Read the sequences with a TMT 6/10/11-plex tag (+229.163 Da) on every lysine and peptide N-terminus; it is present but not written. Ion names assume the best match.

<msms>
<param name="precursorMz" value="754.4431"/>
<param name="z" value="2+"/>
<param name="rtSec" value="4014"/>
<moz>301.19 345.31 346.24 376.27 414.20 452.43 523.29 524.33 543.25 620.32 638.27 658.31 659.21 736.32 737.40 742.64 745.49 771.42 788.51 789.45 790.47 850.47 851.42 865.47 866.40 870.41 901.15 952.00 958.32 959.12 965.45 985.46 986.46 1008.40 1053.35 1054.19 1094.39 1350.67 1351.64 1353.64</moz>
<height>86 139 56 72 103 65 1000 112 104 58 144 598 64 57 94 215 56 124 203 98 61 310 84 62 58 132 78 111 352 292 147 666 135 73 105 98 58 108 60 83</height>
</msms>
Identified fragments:
ion	m/z
b1	301.19
y1	376.27
b2	414.20
y2	523.29
y2 13C	524.33
b3	543.25
y3-H2O	620.32
y3	638.27
b4	658.31
b4 13C	659.21
y4	737.40
precursor-H2O^2+	745.49
b5	771.42
y5	850.47
y5 13C	851.42
b6	870.41
y6	965.45
b7	985.46
b7 13C	986.46
y7	1094.39
Interpretation: ALEDLVDFK
Confidence: very strong
Elemental formula: C64[13C]8H116N12[15N]2O20
Calculated monoisotopic mass: 1506.8699 Da
Share of listed intensity explained: 64%
Backbone bonds with an ion: 8 of 8
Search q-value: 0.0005
From protein: Proliferation marker protein Ki-67 (MKI67, P46013)
Residues: 2555-2563
Organism: Homo sapiens
Measured neutral mass: 1506.872 Da

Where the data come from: The sample derives from Homo sapiens. The sample: strain: HEK293T; material: cells; extract: streptavidin pull-down of biotinylated proteins; mixed conditions: BioID2 alone, BioID2-polyGP, -polyGA, -polyPA, -polyGR, -polyPR, pools. Enzyme: trypsin. The spectra come from Orbitrap Fusion Lumos, and fragmentation was by CID. Fragment tolerance: 0.5 m/z.